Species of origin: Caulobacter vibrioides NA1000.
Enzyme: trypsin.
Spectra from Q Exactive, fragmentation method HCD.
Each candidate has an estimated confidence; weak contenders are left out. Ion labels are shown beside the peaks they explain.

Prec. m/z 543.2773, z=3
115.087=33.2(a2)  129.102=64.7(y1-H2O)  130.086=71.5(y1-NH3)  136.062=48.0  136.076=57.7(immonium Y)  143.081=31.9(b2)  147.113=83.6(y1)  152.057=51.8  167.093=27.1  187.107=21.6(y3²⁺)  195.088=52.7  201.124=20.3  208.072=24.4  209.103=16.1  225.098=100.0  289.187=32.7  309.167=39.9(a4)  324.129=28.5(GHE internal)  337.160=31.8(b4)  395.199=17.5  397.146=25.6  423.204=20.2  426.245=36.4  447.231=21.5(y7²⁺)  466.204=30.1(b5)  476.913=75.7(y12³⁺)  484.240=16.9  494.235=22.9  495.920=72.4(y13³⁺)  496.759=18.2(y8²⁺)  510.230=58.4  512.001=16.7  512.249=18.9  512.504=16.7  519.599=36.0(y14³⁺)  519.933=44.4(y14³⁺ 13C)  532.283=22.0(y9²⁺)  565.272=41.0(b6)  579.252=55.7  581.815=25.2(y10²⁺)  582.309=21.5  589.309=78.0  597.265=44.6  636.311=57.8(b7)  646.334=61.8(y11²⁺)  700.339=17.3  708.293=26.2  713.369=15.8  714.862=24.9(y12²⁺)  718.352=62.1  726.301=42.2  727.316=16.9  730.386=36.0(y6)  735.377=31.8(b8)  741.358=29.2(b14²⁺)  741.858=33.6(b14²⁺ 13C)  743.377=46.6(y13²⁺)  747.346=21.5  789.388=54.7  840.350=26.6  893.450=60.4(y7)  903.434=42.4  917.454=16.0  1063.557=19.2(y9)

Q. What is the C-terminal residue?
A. K (lysine).

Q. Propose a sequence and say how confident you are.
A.
- AAGHEVAVYNRSPEK (confidence 0.99)
Further peaks fit a co-eluting peptide: SHGDLSENAEYHAAK (3+, m/z 543.58): 225.098 -> b2; 289.187 -> y3; 397.146 -> b4; 426.245 -> y4; 510.230 -> b5; 589.309 -> y5; 597.265 -> b6; 718.352 -> y6; 726.301 -> b7; 789.388 -> y7; 840.350 -> b8; 903.434 -> y8